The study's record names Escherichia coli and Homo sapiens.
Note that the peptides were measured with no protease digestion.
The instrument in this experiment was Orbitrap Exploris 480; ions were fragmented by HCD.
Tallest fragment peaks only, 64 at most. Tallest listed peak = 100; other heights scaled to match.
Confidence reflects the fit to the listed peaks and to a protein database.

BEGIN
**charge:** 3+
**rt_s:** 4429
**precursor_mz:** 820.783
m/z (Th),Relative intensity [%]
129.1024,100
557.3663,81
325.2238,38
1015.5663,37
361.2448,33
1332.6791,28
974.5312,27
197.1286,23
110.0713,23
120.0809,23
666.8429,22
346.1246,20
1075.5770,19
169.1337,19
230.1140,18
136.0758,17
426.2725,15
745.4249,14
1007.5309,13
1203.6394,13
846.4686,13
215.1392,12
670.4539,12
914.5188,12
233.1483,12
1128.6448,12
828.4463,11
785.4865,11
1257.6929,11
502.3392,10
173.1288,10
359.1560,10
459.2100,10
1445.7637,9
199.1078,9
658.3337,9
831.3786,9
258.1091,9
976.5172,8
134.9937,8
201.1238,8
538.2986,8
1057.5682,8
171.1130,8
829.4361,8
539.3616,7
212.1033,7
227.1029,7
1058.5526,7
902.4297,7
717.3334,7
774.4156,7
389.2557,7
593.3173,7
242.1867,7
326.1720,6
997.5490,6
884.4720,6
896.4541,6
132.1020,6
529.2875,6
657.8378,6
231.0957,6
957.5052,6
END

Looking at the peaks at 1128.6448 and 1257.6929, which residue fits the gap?
The gap equals 129.0481 and corresponds to glutamate (E), which has a residue mass of 129.0426.

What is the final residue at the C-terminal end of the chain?
L/I, leucine or isoleucine.

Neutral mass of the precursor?
2459.327 Da [(m/z − 1.00728) × 3].

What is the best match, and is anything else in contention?
KLFLNETQTQEITEDIPVKTL (0.99)

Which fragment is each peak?
  120.0809 immonium F
  132.1020 y1
  169.1337 internal PV-CO
  197.1286 internal PV
  212.1033 internal TQ-H2O
  215.1392 y2-H2O
  230.1140 internal TQ
  231.0957 internal ET
  233.1483 y2
  242.1867 b2
  258.1091 internal QE
  325.2238 internal PVK
  326.1720 internal DIP
  346.1246 internal TED
  359.1560 internal ETQ
  361.2448 y3
  389.2557 b3
  426.2725 internal PVKT
  459.2100 internal ITED
  502.3392 b4
  529.2875 b9-H2O²⁺
  538.2986 b9²⁺
  557.3663 y5
  593.3173 b10-H2O²⁺
  657.8378 b11-H2O²⁺
  658.3337 b11-NH3²⁺
  666.8429 b11²⁺
  670.4539 y6
  745.4249 b6
  846.4686 b7
  914.5188 y8
  957.5052 b8-NH3
  974.5312 b8
  997.5490 y9-H2O
  1015.5663 y9
  1057.5682 b9-H2O
  1058.5526 b9-NH3
  1075.5770 b9
  1128.6448 y10
  1203.6394 b10
  1257.6929 y11
  1332.6791 b11
  1445.7637 b12

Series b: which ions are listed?
b2, b3, b4, b6, b7, b8, b9, b10, b11 and b12.

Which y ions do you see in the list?
y1, y2, y3, y5, y6, y8, y9, y10 and y11.

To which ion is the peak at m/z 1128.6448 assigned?
m/z 1128.6448 is y10: the last 10 residues (ITEDIPVKTL), charge 1+.

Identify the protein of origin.
Isoleucine--tRNA ligase, cytoplasmic (IARS1, P41252, Homo sapiens), residues 1226 to 1246.